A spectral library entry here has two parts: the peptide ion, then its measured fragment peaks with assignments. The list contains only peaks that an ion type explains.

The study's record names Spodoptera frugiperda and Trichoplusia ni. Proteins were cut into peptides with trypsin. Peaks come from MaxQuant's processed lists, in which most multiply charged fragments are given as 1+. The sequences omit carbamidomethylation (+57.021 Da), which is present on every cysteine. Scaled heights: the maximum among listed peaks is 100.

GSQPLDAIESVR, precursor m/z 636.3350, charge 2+
117.066  8.2 "a2"
127.051  17.1 "b2-H2O"
145.061  19.5 "b2"
158.092  5.9 "y1-NH3"
175.119  32.5 "y1"
255.109  11.8 "b3-H2O"
326.171  11.9 "internal PLD"
361.220  10.6 "y3"
397.207  8.8 "internal PLDA"
490.263  17.2 "y4"
603.346  12.3 "y5"
674.384  31.7 "y6"
789.411  41.0 "y7"
902.496  15.5 "y8"
999.548  100.0 "y9"
1109.596  14.1 "y10-H2O"
Estimated probability: 99%

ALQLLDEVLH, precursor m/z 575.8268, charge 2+
110.072  50.1 "H immonium"
156.077  100.0 "y1"
157.133  76.1 "a2"
185.128  35.2 "b2"
199.180  6.9 "internal LL-CO"
201.123  8.1 "internal LD-CO"
214.155  11.9 "internal LQ-CO"
217.082  3.5 "internal DE-CO"
227.174  4.5 "internal LL"
229.117  12.8 "internal LD"
242.150  19.7 "internal LQ"
245.077  20.1 "internal DE"
251.150  8.0 "y2-H2O"
269.161  46.4 "y2"
285.191  2.7 "a3"
313.187  30.8 "b3"
342.202  4.5 "internal LLD"
344.144  18.8 "internal DEV"
355.235  4.3 "internal LQL"
358.160  15.8 "internal LDE"
368.229  8.6 "y3"
426.271  3.6 "b4"
457.229  18.0 "internal LDEV"
471.245  6.7 "internal LLDE"
479.261  4.5 "y4-H2O"
497.272  7.2 "y4"
612.297  19.3 "y5"
725.381  18.2 "y6"
838.468  12.0 "y7"
948.514  11.2 "y8-H2O"
949.499  5.0 "y8-NH3"
Estimated probability: 99%

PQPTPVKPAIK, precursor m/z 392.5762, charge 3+
129.102  100.0 "y1-H2O"
130.086  30.0 "y1-NH3"
147.113  28.6 "y1"
198.124  20.6 "a2"
208.108  4.5 "b2-H2O"
209.092  21.3 "b2-NH3"
214.647  8.0 "y4++"
226.119  59.0 "b2"
242.186  3.4 "y2-H2O"
260.197  17.7 "y2"
270.181  2.8 "y5-NH3++"
282.181  17.7 "internal PAI"
297.192  3.2 "internal KPA"
325.223  8.2 "internal PVK"
331.234  7.6 "y3"
395.229  7.5 "internal PTPV"
406.208  6.1 "b4-H2O"
407.191  5.2 "b4-NH3"
410.277  12.3 "y4-H2O"
424.218  19.4 "b4"
428.287  62.5 "y4"
493.316  5.6 "internal PVKPA"
503.259  3.0 "b5-H2O"
521.273  1.6 "b5"
556.381  16.5 "y5"
606.396  11.4 "internal PVKPAI"
655.450  6.6 "y6"
752.503  55.5 "y7"
853.550  7.2 "y8"
1060.649  4.5 "y10-H2O"
Estimated probability: 99%

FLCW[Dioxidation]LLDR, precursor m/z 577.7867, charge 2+
112.087  1.8 "R-NH3 immonium"
120.081  100.0 "F immonium"
133.043  12.8 "C(cam) immonium"
157.108  1.1 "y1-H2O"
158.093  3.6 "y1-NH3"
175.119  37.6 "y1"
199.180  2.5 "internal LL-CO"
201.123  2.7 "internal LD-CO"
227.175  1.8 "internal LL"
229.117  2.0 "internal LD"
233.165  42.6 "a2"
261.160  6.4 "b2"
273.119  4.7 "y2-NH3"
290.146  7.4 "y2"
304.165  1.4 "internal W[Dioxidation]L-CO"
332.159  1.8 "internal W[Dioxidation]L"
351.111  1.6 "internal CW[Dioxidation]-CO"
379.107  8.5 "internal CW[Dioxidation]"
386.204  2.3 "y3-NH3"
403.233  10.7 "y3"
421.189  1.2 "b3"
447.709  1.3 "y6++"
492.192  11.2 "internal LCW[Dioxidation]"
516.313  12.3 "y4"
717.357  18.7 "y5-NH3"
734.384  11.7 "y5"
877.386  4.9 "y6-NH3"
894.413  56.3 "y6"
1007.496  10.4 "y7"
Estimated probability: 90%

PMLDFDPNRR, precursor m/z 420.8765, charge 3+
112.087  2.4 "R-NH3 immonium"
120.081  7.3 "F immonium"
175.119  10.2 "y1"
201.106  13.0 "a2"
201.123  1.5 "internal LD-CO"
217.137  7.9 "internal ML-CO"
229.100  6.5 "b2"
229.119  1.9 "internal LD"
235.106  2.6 "internal DF-CO"
245.132  2.0 "internal ML"
263.105  2.8 "internal DF"
360.158  2.7 "internal MLD"
368.204  2.1 "internal PNR"
378.129  1.2 "internal DFD"
428.237  2.8 "y3-NH3"
445.264  1.0 "y3"
457.212  1.7 "b4"
491.213  1.2 "internal LDFD"
525.289  19.1 "y4-NH3"
542.316  100.0 "y4"
640.315  2.1 "y5-NH3"
657.344  1.6 "y5"
787.383  2.2 "y6-NH3"
804.410  15.3 "y6"
902.410  2.9 "y7-NH3"
919.438  3.7 "y7"
1032.523  9.1 "y8"
1163.562  11.2 "y9"
Estimated probability: 99%